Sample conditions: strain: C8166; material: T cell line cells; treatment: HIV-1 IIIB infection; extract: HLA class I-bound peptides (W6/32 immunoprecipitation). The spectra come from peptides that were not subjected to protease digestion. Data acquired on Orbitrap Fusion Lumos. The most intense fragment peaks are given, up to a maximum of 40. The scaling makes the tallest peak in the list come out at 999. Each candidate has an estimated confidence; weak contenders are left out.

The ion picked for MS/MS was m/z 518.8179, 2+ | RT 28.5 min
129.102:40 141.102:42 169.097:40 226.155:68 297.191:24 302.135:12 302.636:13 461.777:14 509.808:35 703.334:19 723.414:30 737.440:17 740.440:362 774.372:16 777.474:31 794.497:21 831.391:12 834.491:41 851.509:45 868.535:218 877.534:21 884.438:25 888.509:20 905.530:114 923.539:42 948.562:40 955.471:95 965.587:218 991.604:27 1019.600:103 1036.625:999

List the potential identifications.
APKPRLNQL
How sure: confident

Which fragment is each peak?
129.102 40 ?
141.102 42 a2
169.097 40 b2
226.155 68 int. PK
297.191 24 b3
302.135 12 ?
302.636 13 ?
461.777 14 ?
509.808 35 precursor-H2O(2+)
703.334 19 ?
723.414 30 y6-NH3
737.440 17 ?
740.440 362 y6
774.372 16 ?
777.474 31 b7
794.497 21 ?
831.391 12 ?
834.491 41 ?
851.509 45 y7-NH3
868.535 218 y7
877.534 21 a8
884.438 25 ?
888.509 20 b8-NH3
905.530 114 b8
923.539 42 ?
948.562 40 y8-NH3
955.471 95 ?
965.587 218 y8
991.604 27 ?
1019.600 103 ?
1036.625 999 precursor

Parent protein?
Pre-mRNA-splicing factor SYF1 (XAB2, Q9HCS7), residues 48 to 56.

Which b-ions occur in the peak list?
b2, b3, b7 and b8.

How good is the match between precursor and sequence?
The theoretical m/z is 518.8167, which gives an error of +2.2 ppm.